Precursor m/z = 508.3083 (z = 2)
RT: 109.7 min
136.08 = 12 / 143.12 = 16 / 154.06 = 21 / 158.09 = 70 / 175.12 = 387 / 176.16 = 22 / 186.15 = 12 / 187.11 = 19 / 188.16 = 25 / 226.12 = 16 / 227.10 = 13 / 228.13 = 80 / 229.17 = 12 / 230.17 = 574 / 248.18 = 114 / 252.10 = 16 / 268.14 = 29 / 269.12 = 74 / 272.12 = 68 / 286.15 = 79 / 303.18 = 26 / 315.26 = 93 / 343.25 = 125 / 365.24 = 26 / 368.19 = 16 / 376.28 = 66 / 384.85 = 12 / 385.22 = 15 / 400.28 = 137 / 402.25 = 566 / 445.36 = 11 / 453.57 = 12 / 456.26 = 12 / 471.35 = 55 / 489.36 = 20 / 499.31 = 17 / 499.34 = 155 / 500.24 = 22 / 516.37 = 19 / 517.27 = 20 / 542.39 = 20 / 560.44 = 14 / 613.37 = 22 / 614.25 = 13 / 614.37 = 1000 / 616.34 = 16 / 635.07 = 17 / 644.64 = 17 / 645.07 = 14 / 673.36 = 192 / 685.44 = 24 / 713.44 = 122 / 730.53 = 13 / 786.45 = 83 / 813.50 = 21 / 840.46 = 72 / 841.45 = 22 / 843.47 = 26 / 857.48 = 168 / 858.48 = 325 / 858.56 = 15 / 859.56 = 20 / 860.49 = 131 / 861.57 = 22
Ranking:
#1 [TMT6plex]-LGVDVQR (prob. 99%)
PTMs: a TMT 6/10/11-plex tag on the N-terminus
Molecular formula: C41[13C]4H79N12[15N]O13
Calculated monoisotopic mass: 1014.6025 Da
Error: -0.4 ppm
Explained intensity: 70%
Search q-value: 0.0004
Neutral mass: 1014.602 Da
Residues whose order the peaks leave open: none
Annotation: 175.12 [y1], 303.18 [y2], 402.25 [y3], 517.27 [y4], 616.34 [y5], 673.36 [y6], 343.25 [b1], 400.28 [b2], 499.34 [b3], 614.37 [b4], 713.44 [b5], 158.09 [y1-17], 286.15 [y2-17], 385.22 [y3-17], 500.24 [y4-17], 315.26 [a1], 471.35 [a3], 685.44 [a5], 228.13 [internal VQ], 272.12 [internal GVD], 230.17 [cleaved tag]

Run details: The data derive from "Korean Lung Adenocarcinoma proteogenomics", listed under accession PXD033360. Origin (species): Homo sapiens. Sample conditions: material: lung tissue; clinical group: never-smoker lung adenocarcinoma without EGFR or ALK alteration; extract: tryptic peptides, high-pH reversed-phase fraction, global proteome; fraction: 20. The peptides result from digestion with trypsin. Acquisition: HCD on Q Exactive.